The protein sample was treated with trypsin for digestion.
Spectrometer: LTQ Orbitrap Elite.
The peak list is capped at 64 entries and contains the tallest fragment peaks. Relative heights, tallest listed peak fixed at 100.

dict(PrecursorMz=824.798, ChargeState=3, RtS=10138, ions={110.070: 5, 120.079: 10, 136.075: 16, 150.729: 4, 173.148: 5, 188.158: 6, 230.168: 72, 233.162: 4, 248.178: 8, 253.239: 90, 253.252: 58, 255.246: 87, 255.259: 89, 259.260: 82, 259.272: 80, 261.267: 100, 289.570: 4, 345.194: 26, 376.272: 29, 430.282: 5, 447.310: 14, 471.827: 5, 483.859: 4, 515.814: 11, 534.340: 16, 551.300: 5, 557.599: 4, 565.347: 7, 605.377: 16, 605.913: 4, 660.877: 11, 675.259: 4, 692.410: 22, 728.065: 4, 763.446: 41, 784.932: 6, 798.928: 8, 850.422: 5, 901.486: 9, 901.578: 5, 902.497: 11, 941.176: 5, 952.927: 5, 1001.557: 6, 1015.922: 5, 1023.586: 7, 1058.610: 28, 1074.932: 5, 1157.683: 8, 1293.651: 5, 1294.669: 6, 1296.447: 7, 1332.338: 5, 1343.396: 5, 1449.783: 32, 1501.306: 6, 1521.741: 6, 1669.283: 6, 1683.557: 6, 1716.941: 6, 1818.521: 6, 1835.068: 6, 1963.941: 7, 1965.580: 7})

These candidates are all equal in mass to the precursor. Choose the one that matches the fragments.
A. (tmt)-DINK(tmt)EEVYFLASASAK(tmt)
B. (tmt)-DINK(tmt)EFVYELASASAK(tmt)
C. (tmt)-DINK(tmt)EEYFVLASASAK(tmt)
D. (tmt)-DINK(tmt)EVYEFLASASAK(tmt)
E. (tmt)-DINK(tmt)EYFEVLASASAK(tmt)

Answer: D

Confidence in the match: 99%
Labelled peaks: 376.272 [y1]; 447.310 [y2]; 534.340 [y3]; 605.377 [y4]; 692.410 [y5]; 763.446 [y6]; 1023.586 [y8]; 345.194 [b1]; 1058.610 [b5]; 1157.683 [b6]; 660.877 [b7 2+]; 1449.783 [b8]; 798.928 [b9 2+]; 430.282 [a2]; 120.079 [imm(F)]; 136.075 [imm(Y)]; 230.168 [intact tag]